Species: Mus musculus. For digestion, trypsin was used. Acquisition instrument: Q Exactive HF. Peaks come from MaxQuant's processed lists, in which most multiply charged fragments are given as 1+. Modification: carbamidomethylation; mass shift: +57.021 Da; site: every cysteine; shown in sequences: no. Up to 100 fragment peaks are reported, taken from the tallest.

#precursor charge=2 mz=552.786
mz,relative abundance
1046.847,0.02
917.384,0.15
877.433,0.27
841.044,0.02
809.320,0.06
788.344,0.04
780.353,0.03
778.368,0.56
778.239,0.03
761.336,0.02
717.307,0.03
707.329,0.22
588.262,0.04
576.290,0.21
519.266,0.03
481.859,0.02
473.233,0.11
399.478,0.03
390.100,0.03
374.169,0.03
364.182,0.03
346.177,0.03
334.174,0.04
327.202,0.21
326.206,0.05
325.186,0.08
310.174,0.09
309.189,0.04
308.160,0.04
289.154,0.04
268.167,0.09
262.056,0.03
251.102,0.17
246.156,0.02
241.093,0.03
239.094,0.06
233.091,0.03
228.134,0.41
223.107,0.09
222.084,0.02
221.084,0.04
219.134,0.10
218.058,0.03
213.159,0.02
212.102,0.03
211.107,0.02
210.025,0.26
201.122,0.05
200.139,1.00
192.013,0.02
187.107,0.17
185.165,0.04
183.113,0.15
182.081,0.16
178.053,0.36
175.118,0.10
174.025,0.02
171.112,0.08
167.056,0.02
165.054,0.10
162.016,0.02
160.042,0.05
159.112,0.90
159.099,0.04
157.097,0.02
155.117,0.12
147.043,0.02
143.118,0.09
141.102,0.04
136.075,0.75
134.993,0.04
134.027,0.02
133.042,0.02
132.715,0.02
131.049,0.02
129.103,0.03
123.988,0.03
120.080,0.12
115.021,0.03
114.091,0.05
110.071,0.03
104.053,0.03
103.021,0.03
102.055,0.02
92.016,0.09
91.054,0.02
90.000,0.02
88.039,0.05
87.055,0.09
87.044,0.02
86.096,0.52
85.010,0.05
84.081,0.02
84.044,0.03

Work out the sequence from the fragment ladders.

Precursor (2+) at m/z 552.786: neutral mass 1103.557 Da.

For the y series, read from the C-terminus and start from water plus a proton (19.018):
y1 175.118: +156.100 = R
y2 246.156: +71.038 = A
y4 519.266: +273.110 = maybe C(+57.02) + L/I, or S + W; order not shown
y5 576.290: +57.024 = G
y6 707.329: +131.039 = M
y7 778.368: +71.039 = A
y8 877.433: +99.065 = V
Going from the last y ion to the whole peptide (MH+): 227.13 = maybe A + R, or L/I + N, or Q + V; order not shown

b ladder (N-terminus first), start = proton (1.007):
b2 228.134: +227.127 = maybe A + R, or L/I + N, or Q + V; order not shown
b3 327.202: +99.068 = V

Partial sequence: (227.127 Da)VAMG(273.110 Da)AR.

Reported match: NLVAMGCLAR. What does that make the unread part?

NL accounts for the 227.127 gap (calc. 227.127).
C[Carbamidomethyl]L accounts for the 273.110 gap (calc. 273.115).
Peptide mass: 1103.558 Da (calculated).

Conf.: near certain, 99%
Peak labels:
* 175.118 = y(1) +R
* 246.156 = y(2) +A
* 519.266 = y(4) +CL
* 576.290 = y(5) +G
* 707.329 = y(6) +M
* 778.368 = y(7) +A
* 877.433 = y(8) +V
* 228.134 = b(2) +NL
* 327.202 = b(3) +V
* 761.336 = y(7)-NH3
* 211.107 = b(2)-NH3
* 309.189 = b(3)-H2O
* 310.174 = b(3)-NH3
* 87.055 = a(1)
* 200.139 = a(2)
* 86.096 = imm. L/I
* 104.053 = imm. M
* 133.042 = imm. C(cam)